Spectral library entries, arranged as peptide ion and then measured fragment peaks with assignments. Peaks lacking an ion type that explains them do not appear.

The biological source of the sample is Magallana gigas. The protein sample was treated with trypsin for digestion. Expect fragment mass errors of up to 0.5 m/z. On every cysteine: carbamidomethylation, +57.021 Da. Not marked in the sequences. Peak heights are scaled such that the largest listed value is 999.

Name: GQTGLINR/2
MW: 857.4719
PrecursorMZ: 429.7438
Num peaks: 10
186.10 27 b(2)+
287.16 26 b(3)+
289.20 15 y(2)+
402.31 32 y(3)+
420.90 999 precursor-H2O++
457.30 16 b(5)+
572.34 52 y(5)+
573.38 13 y(5)+ M+1
673.36 100 y(6)+
674.42 30 y(6)+ M+1
ID confidence: 99%

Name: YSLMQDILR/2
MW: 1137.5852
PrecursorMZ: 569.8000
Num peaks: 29
175.12 43 y(1)+
223.12 133 a(2)+
233.13 82 b(2)-H2O+
251.15 194 b(2)+
288.25 157 y(2)+
346.24 347 b(3)-H2O+
364.27 158 b(3)+
401.39 147 y(3)+
444.93 485 y(7)++
467.29 116 a(4)+
477.25 41 b(4)-H2O+
495.17 160 b(4)+
516.32 388 y(4)+
517.35 92 y(4)+ M+1
560.96 764 precursor-H2O++
605.29 68 b(5)-H2O+
623.19 120 b(5)+
624.33 39 b(5)+ M+1
644.40 999 y(5)+
645.41 246 y(5)+ M+1
775.47 999 y(6)+
776.43 347 y(6)+ M+1
833.48 48 b(7)-H2O+
834.49 62 b(7)-NH3+
888.51 813 y(7)+
889.52 289 y(7)+ M+1
964.50 84 b(8)+
975.51 155 y(8)+
976.60 71 y(8)+ M+1
ID confidence: 99%